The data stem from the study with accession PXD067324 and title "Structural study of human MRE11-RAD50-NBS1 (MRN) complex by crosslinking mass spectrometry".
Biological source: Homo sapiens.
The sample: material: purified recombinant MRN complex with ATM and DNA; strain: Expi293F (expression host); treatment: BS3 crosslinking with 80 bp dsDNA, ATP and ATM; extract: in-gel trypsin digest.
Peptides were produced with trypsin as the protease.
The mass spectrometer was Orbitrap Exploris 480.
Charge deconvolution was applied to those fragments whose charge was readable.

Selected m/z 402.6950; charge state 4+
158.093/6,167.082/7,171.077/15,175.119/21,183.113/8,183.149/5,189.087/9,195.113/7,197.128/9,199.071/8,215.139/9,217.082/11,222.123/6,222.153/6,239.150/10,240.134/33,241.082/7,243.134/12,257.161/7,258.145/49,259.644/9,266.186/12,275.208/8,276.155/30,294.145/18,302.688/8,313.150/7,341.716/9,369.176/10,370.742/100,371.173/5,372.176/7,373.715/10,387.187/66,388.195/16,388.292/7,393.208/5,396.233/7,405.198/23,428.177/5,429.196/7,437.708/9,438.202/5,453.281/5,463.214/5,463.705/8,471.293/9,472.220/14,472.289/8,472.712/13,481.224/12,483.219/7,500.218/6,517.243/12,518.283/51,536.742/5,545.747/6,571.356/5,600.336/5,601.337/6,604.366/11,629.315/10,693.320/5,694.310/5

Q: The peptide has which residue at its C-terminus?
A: Lysine, i.e. K.

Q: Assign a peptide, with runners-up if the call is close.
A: KQMEKDNSELEEK, 0.99

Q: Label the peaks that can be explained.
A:
  387.187 y3-H2O
  518.283 y4
  258.145 y2-H2O
  240.134 b2-NH3
  276.155 y2
  405.198 y3
  472.220 b8-H2O^2+
  472.712 b8-NH3^2+
  517.243 b4
  243.134 int EL
  481.224 b8^2+
  217.082 int SE
  629.315 y5-H2O
  239.150 b2-H2O
  189.087 int SE-CO
  437.708 b7^2+
  215.139 int EL-CO
  259.644 y4^2+
  199.071 int SE-H2O
  257.161 b2
  372.176 b6-NH3^2+
  429.196 b7-NH3^2+
  500.218 b4-NH3
  545.747 b9^2+
  536.742 b9-H2O^2+
  371.173 b3-NH3

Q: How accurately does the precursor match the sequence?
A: Compared with the calculated m/z (402.6950), the error amounts to 0.0 ppm.

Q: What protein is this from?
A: DNA repair protein RAD50 (RAD50, Q92878), residues 280 to 292.